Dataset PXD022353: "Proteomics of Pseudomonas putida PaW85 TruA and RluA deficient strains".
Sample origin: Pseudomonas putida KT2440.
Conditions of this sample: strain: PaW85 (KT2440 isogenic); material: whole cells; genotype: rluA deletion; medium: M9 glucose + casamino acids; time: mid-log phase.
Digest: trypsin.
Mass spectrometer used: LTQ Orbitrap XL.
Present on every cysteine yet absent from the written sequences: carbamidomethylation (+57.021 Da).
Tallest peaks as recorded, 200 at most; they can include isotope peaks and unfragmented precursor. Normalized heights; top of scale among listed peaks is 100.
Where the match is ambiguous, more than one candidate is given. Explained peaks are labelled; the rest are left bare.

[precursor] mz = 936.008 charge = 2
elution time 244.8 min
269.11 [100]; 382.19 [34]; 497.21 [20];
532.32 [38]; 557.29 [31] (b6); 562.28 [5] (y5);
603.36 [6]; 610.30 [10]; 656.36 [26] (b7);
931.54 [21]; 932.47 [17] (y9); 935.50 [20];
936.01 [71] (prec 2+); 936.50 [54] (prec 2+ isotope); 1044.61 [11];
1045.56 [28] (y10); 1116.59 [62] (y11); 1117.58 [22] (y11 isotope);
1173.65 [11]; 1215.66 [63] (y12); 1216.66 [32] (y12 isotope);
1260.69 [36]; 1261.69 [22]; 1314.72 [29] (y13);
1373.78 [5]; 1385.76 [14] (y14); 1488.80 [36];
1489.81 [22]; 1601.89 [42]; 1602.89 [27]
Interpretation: TAIEAAVVALEAAVKGDDK
Assignment confidence: 0.90
Elemental formula: C81H139N21O29; Theoretical neutral mass: 1870.0048 Da; Cleavages seen: 7 of 18; Source protein: Chaperone protein DnaK (dnaK, Q88DU2); Position in protein: 563-581; Species: Pseudomonas putida